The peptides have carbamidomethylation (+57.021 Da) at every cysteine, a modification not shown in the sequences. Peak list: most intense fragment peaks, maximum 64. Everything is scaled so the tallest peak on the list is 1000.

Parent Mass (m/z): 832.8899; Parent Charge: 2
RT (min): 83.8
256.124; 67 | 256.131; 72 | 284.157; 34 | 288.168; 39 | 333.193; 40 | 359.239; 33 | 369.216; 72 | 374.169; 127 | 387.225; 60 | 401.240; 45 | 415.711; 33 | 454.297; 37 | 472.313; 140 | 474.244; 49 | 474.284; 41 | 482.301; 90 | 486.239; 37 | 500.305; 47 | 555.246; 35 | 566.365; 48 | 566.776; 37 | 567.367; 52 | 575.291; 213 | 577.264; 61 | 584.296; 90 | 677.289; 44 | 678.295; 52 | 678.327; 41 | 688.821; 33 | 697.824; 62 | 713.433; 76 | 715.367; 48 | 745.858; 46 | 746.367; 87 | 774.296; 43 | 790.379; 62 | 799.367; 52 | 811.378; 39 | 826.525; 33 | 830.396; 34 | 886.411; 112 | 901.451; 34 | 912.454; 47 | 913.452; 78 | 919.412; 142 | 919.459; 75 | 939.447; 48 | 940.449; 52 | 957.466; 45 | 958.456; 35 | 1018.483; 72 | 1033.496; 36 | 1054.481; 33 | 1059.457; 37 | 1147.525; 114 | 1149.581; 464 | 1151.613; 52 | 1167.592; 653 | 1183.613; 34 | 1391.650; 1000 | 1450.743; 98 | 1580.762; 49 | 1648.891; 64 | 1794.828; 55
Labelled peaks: 1391.650 y11 | 919.412 y7 | 374.169 internal-PFE | 1147.525 y9 | 746.367 b7 | 256.131 b3-H2O | 1018.483 y8 | 790.379 y6 | 715.367 internal-PFEVEL | 745.858 y12(2+) | 677.289 y5 | 333.193 y2
Possible sequences:
1. SSVPFEVELNDDWK 99%
Modifications: none | Precursor mass error: -4.6 ppm | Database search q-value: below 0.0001 | Neutral mass: 1663.765 Da

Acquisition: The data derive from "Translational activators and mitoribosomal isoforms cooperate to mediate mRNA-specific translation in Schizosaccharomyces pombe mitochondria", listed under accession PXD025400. Sample from Schizosaccharomyces pombe 927. The sample: material: mitochondria; extract: anti-cMyc immunoprecipitate. Enzyme used for proteolysis: trypsin. MS used: timsTOF Pro.